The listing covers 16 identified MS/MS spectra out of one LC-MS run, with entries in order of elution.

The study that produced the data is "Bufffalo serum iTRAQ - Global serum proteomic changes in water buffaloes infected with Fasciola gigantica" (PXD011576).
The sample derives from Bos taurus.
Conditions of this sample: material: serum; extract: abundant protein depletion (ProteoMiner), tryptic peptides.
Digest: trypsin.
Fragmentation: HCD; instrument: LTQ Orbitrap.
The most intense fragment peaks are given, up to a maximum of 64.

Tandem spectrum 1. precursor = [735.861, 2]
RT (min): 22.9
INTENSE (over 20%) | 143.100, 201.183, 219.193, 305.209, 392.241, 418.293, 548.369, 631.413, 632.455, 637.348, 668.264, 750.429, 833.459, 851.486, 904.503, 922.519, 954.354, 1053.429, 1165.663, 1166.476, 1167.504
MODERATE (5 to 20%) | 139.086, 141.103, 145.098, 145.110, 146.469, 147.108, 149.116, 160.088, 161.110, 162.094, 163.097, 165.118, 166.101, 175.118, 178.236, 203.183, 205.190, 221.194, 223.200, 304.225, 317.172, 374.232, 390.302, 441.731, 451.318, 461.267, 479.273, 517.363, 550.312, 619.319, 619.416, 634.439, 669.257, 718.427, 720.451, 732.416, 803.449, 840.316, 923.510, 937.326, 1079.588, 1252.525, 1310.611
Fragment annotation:
  175.12 y1
  668.26 y6
  840.32 y8
  954.35 y9
  1053.43 y10
  418.29 b1
  517.36 b2
  631.41 b3
  803.45 b5
  904.50 b6
  937.33 y9-NH3
  390.30 a1
  305.21 intact tag
Best match: [+304.2054]-LVNGDTSC[+58.0055]SGR 90%

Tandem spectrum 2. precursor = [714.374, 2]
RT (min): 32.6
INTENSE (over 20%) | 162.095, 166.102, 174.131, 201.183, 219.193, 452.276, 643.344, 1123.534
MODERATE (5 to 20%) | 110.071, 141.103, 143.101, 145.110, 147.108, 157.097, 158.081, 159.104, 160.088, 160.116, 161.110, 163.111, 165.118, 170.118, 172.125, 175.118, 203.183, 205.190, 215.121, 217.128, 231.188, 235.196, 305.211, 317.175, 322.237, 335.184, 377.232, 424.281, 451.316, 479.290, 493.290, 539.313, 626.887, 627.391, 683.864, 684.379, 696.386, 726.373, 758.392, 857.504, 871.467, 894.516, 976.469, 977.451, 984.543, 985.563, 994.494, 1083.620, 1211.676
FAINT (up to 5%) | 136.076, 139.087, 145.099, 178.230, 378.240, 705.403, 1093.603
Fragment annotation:
  451.32 y1
  726.37 y4
  976.47 y6
  452.28 b1
  539.31 b2
  424.28 a1
  136.08 Imm-Y
  305.21 intact tag
Best match: [+304.2054]-FSYGGC[+58.0055]K[+304.2054] 90%

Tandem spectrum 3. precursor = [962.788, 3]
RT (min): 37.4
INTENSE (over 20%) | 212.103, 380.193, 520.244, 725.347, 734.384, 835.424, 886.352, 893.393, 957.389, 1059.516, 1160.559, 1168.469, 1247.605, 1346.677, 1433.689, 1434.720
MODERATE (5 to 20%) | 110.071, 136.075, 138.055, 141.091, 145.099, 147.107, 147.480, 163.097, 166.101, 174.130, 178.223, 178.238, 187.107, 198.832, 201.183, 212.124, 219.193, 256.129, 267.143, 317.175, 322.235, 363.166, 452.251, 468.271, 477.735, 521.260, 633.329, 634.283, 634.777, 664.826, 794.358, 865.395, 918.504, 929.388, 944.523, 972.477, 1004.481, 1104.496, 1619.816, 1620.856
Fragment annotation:
  520.24 y6
  633.33 y7
  317.18 y7++
  734.38 y8
  835.42 y9
  972.48 y10
  1059.52 y11
  1160.56 y12
  1247.61 y13
  1346.68 y14
  1433.69 y15
  1619.82 y17
  452.25 b1
  725.35 b4
  886.35 b5
  957.39 b6
  1168.47 b8
  477.74 y10-H2O++
  664.83 y14-H2O++
  521.26 b2-H2O
  893.39 b6-CH4SO
  1104.50 b8-CH4SO
  187.11 int(VS)
  212.10 int(PN)
  110.07 Imm-H
Best match: [+304.2054]-M[+15.9949]SGEC[+58.0055]APNVSVSVSTSHTTISGGGSR 90%

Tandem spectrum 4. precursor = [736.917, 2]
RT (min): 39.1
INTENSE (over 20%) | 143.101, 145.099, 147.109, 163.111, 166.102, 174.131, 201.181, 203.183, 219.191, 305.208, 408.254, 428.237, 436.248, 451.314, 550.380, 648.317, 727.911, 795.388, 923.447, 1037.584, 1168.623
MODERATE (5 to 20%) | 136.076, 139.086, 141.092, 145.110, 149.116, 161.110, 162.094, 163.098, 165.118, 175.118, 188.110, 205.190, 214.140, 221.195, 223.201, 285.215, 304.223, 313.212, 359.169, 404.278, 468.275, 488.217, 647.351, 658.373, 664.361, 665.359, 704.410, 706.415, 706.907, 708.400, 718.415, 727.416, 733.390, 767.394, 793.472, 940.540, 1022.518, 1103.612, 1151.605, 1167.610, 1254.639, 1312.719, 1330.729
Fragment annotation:
  451.31 y1
  550.38 y2
  793.47 y4
  940.54 y5
  1037.58 y6
  436.25 b1
  923.45 b5
  1022.52 b6
  408.25 a1
  727.91 precursor-H2O++
  359.17 int(PFN)
  305.21 intact tag
Best match: [+304.2054]-MPFNEVK[+304.2054] 98%

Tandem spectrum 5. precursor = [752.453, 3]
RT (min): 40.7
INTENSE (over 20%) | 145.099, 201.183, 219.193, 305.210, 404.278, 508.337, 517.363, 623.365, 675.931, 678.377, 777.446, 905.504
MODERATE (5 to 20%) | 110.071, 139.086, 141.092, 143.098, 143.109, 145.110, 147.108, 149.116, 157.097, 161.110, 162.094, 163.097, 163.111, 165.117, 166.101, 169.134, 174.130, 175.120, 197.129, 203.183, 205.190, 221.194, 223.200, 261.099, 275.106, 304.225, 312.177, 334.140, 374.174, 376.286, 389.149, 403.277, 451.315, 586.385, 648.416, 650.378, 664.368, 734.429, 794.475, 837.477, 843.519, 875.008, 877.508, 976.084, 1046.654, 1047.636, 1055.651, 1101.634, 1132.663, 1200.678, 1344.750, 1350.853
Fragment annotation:
  451.32 y1
  508.34 y2
  623.37 y3
  1055.65 y4
  1350.85 y7
  675.93 y7++
  404.28 b1
  517.36 b2
  678.38 b3
  777.45 b4
  905.50 b5
  1101.63 b7
  1200.68 b8
  376.29 a1
  650.38 a3
  877.51 a5
  169.13 int(PV-CO)
  197.13 int(PV)
  275.11 int(IC[+58.0055])
  374.17 int(IC[+58.0055]V)
  389.15 int(C[+58.0055]VQ)
  843.52 int(PVVK[+304.2054]D)
  305.21 intact tag
Best match: [+304.2054]-VIC[+58.0055]VQPVVK[+304.2054]DGK[+304.2054] 90%

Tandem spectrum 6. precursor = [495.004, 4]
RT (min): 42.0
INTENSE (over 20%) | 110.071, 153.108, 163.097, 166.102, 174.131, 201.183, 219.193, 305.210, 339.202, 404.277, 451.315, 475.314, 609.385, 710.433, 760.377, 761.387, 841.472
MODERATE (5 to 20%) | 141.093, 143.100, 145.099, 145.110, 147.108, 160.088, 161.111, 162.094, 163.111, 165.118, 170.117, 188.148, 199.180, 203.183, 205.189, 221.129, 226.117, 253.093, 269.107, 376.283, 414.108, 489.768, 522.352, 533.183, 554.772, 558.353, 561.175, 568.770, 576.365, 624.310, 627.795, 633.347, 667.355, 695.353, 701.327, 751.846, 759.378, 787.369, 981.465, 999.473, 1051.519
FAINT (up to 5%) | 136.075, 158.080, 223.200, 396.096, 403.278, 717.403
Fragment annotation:
  451.32 y1
  522.35 y2
  609.39 y3
  710.43 y4
  841.47 y5
  489.77 y6++
  627.80 y8++
  701.33 y9++
  751.85 y10++
  787.37 y11++
  404.28 b1
  475.31 b2
  576.37 b3
  999.47 b6
  568.77 b7++
  558.35 b3-H2O
  981.47 b6-H2O
  376.28 a1
  414.11 int(C[+58.0055]DH)
  561.18 int(FC[+58.0055]DH)
  110.07 Imm-H
  305.21 intact tag
Best match: [+304.2054]-VATFC[+58.0055]DHMTSAK[+304.2054] 90%

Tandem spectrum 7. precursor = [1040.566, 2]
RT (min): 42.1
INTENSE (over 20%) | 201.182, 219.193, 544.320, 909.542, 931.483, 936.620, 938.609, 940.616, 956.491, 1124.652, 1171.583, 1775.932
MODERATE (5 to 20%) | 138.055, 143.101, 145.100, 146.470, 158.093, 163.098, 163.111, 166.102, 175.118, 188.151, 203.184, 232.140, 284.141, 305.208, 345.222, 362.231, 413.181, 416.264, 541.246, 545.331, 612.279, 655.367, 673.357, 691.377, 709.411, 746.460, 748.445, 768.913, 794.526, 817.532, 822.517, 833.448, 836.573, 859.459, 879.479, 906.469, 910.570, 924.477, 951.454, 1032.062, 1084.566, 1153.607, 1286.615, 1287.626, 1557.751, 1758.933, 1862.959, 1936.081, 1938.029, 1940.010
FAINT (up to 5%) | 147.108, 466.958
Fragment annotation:
  175.12 y1
  232.14 y2
  345.22 y3
  416.26 y4
  544.32 y5
  673.36 y6
  956.49 y8
  1084.57 y9
  1171.58 y10
  1286.62 y11
  362.23 b1
  794.53 b2
  1124.65 b5
  768.91 b8++
  158.09 y1-NH3
  859.46 b10-H2O++
  1032.06 precursor-NH3++
  413.18 int(PWE)
  612.28 int(PWEQA)
  1287.63 y11 M+1
Best match: [+304.2054]-GK[+304.2054]DSQPWEQALGR 99%

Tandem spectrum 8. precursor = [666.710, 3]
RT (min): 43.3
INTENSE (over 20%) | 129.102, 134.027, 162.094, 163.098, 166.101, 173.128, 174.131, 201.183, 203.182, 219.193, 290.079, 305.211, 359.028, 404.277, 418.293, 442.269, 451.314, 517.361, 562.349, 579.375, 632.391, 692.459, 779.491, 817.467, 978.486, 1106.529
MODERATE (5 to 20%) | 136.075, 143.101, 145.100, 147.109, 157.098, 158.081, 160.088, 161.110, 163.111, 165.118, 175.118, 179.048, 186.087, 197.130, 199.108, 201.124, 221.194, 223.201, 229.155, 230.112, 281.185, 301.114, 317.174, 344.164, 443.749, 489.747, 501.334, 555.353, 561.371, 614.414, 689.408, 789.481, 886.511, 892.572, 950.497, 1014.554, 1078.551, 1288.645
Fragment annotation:
  451.31 y1
  579.38 y2
  692.46 y3
  779.49 y4
  892.57 y5
  418.29 b1
  517.36 b2
  632.39 b3
  689.41 b4
  817.47 b5
  978.49 b6
  1106.53 b7
  562.35 y2-NH3
  1288.65 b9-H2O
  1078.55 a7
  173.13 int(IS-CO)
  186.09 int(GQ)
  201.12 int(IS)
  290.08 int(QC[+58.0055])
  301.11 int(DGQ)
  305.21 intact tag
Best match: [+304.2054]-LVDGQC[+58.0055]QISLQK[+304.2054] 90%

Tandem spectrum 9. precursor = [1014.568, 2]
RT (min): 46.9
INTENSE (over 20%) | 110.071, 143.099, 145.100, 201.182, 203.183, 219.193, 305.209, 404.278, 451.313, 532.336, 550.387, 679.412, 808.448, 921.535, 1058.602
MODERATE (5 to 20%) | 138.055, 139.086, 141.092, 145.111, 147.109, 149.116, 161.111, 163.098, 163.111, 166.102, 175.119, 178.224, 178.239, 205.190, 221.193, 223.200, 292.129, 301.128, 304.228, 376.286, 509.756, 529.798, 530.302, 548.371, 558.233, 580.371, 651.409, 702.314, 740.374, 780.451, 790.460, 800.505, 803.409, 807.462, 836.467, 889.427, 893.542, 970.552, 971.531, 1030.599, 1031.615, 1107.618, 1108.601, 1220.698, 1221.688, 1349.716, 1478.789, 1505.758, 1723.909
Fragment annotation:
  451.31 y1
  550.39 y2
  970.55 y5
  1107.62 y6
  1220.70 y7
  404.28 b1
  532.34 b2
  679.41 b3
  808.45 b4
  921.54 b5
  1058.60 b6
  529.80 b6++
  1349.72 b8
  790.46 y4-NH3
  1478.79 y9-H2O
  376.29 a1
  651.41 a3
  780.45 a4
  893.54 a5
  1030.60 a6
  292.13 int(YQ)
  301.13 int(HY)
  558.23 int(HYQE)
  110.07 Imm-H
  530.30 b6++ M+1
Best match: [+304.2054]-VQFELHYQEVK[+304.2054] 99%

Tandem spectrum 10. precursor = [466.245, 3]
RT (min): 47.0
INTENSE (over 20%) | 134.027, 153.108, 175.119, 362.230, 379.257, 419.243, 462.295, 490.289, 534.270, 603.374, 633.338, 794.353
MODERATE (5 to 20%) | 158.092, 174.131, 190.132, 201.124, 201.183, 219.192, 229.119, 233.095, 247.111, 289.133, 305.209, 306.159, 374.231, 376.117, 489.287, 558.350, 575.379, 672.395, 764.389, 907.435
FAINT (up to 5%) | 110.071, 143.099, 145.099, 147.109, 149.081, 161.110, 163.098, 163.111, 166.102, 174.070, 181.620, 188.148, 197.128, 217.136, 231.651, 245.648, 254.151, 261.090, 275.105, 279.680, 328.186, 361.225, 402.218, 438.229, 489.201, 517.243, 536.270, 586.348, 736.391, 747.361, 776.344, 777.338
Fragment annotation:
  175.12 y1
  306.16 y2
  419.24 y3
  534.27 y4
  633.34 y5
  794.35 y6
  907.44 y7
  362.23 b1
  490.29 b2
  603.37 b3
  764.39 b4
  158.09 y1-NH3
  289.13 y2-NH3
  402.22 y3-NH3
  517.24 y4-NH3
  776.34 y6-H2O
  586.35 b3-NH3
  747.36 b4-NH3
  462.30 a2
  575.38 a3
  736.39 a4
  201.12 int(DL-CO)
  229.12 int(DL)
  233.10 int(C[+58.0055]V-CO)
  247.11 int(LC[+58.0055]-CO)
  261.09 int(C[+58.0055]V)
  275.11 int(LC[+58.0055])
  328.19 int(VDL)
  376.12 int(C[+58.0055]VD)
  489.20 int(LC[+58.0055]VD)
  305.21 intact tag
Best match: [+304.2054]-GQLC[+58.0055]VDLMR 90%

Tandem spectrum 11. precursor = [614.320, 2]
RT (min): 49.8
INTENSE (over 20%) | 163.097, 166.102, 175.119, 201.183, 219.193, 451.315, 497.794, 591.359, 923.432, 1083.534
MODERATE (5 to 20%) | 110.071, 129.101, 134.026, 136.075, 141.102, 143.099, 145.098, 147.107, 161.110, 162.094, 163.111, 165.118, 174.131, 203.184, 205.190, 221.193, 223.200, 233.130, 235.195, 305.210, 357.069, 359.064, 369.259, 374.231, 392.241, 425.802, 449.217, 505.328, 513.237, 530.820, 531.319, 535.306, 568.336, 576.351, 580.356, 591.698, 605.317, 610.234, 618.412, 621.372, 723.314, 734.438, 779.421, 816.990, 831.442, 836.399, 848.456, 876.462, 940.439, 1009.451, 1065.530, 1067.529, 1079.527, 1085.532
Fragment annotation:
  175.12 y1
  449.22 y3
  610.23 y4
  723.31 y5
  836.40 y6
  392.24 b1
  505.33 b2
  618.41 b3
  779.42 b4
  940.44 b5
  605.32 precursor-H2O++
  305.21 intact tag
Best match: [+304.2054]-SILC[+58.0055]C[+58.0055]LR 90%

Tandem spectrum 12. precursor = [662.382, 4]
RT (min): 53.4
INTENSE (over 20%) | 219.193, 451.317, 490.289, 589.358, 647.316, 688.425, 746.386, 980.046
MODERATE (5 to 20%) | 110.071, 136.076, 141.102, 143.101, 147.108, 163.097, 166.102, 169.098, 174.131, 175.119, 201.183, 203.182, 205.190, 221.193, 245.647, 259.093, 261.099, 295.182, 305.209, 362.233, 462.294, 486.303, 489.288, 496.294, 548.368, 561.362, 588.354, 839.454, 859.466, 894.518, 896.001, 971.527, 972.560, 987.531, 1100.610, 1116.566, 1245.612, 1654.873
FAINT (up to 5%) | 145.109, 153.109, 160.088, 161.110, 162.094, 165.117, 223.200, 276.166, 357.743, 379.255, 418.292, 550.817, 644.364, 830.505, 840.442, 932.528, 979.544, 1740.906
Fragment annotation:
  175.12 y1
  276.17 y2
  486.30 y4
  647.32 y5
  746.39 y6
  859.47 y7
  987.53 y8
  1116.57 y9
  1245.61 y10
  839.45 y11++
  896.00 y12++
  980.05 y14++
  362.23 b1
  490.29 b2
  589.36 b3
  688.43 b4
  830.51 b10++
  894.52 b11++
  971.53 y14-NH3++
  462.29 a2
  561.36 a3
  141.10 int(PA-CO)
  169.10 int(PA)
  259.09 int(EE)
  972.56 int(PALK[+304.2054]EE)
  305.21 intact tag
Best match: [+304.2054]-GQVVPALK[+304.2054]EEQLVC[+58.0055]PITR 90%

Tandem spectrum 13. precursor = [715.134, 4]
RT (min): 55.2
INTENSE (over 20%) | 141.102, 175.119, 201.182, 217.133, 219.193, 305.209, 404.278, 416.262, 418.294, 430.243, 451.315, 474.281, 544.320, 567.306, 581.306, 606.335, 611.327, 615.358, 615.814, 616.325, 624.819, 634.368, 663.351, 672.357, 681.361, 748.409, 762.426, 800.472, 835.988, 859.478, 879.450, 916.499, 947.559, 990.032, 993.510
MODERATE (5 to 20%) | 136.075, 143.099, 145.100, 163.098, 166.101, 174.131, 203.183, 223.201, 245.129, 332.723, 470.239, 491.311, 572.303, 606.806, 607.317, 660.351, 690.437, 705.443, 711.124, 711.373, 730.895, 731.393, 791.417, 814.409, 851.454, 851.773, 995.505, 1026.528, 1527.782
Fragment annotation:
  175.12 y1
  332.72 y3++
  947.56 y6
  474.28 y6++
  690.44 y7++
  800.47 y9++
  835.99 y10++
  916.50 y11++
  611.33 y11+++
  990.03 y12++
  660.35 y12+++
  418.29 b1
  634.37 b3
  748.41 b4
  879.45 b5
  1026.53 b6
  731.39 b4-NH3
  995.51 b12-H2O++
  851.45 a5
  136.08 Imm-Y
  305.21 intact tag
Best match: [+304.2054]-ITDNMFC[+58.0055]AGYK[+304.2054]PGEGK[+304.2054]R 90%

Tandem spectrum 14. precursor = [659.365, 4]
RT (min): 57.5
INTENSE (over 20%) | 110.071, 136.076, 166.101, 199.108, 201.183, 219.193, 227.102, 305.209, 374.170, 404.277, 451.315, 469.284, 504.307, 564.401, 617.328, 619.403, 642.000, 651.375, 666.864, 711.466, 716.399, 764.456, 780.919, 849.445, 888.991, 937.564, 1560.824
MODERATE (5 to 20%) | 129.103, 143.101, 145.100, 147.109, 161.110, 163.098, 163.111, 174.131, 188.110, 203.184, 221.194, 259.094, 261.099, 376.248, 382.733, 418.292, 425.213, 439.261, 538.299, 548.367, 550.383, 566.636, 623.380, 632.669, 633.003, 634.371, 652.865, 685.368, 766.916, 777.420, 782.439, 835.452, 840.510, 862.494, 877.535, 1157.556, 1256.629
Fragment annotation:
  451.32 y1
  564.40 y2
  711.47 y3
  840.51 y4
  937.56 y5
  469.28 y5++
  766.92 y10++
  404.28 b1
  634.37 b3
  617.33 b9++
  666.86 b10++
  716.40 b11++
  1560.82 b12
  780.92 b12++
  849.45 b13++
  566.64 b13+++
  642.00 b15+++
  199.11 int(PE-CO)
  227.10 int(PE)
  374.17 int(PEF)
  110.07 Imm-H
  305.21 intact tag
Best match: [+304.2054]-VTEARPGSMVVEHPEFLK[+304.2054] 99%

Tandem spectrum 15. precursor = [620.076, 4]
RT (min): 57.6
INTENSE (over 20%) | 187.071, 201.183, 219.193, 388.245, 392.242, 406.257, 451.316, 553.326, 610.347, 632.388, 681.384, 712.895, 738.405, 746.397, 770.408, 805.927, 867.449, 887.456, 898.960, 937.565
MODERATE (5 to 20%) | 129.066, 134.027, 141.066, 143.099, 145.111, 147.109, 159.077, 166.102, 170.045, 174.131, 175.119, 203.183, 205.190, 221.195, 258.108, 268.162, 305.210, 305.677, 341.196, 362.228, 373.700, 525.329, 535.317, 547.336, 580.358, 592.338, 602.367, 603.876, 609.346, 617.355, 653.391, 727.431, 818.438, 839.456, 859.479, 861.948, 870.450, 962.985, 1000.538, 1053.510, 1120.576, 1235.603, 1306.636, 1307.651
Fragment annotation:
  451.32 y1
  580.36 y2
  727.43 y3
  937.57 y5
  547.34 y6++
  603.88 y7++
  632.39 y8++
  712.90 y9++
  770.41 y10++
  805.93 y11++
  870.45 y12++
  898.96 y13++
  962.99 y15++
  406.26 b1
  553.33 b2
  610.35 b3
  681.38 b4
  738.41 b5
  867.45 b6
  1053.51 b8
  535.32 b2-H2O
  592.34 b3-H2O
  525.33 a2
  653.39 a4
  839.46 a6
  129.07 int(GA)
  159.08 int(GE-CO)
  187.07 int(GE)
  258.11 int(AGE)
  305.21 intact tag
Best match: [+304.2054]-TFGAGEADC[+58.0055]GLRPLFEK[+304.2054] 90%

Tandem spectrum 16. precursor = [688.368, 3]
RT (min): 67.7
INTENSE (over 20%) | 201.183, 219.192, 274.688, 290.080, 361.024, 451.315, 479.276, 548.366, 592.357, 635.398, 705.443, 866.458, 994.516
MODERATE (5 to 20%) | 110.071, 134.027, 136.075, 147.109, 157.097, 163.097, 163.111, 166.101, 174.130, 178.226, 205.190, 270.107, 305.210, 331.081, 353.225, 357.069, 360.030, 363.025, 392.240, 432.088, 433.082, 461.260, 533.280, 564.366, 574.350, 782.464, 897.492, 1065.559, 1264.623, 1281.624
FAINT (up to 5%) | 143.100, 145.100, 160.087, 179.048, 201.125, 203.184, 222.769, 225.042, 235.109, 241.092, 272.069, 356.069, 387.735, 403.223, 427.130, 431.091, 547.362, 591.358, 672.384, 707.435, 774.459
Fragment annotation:
  451.32 y1
  548.37 y2
  274.69 y2++
  635.40 y3
  782.46 y4
  897.49 y5
  392.24 b1
  479.28 b2
  592.36 b3
  705.44 b4
  866.46 b5
  994.52 b6
  1065.56 b7
  1281.62 b9
  461.26 b2-H2O
  574.35 b3-H2O
  564.37 a3
  290.08 int(C[+58.0055]Q)
  305.21 intact tag
Best match: [+304.2054]-SSLIC[+58.0055]QATDFSPK[+304.2054] 90%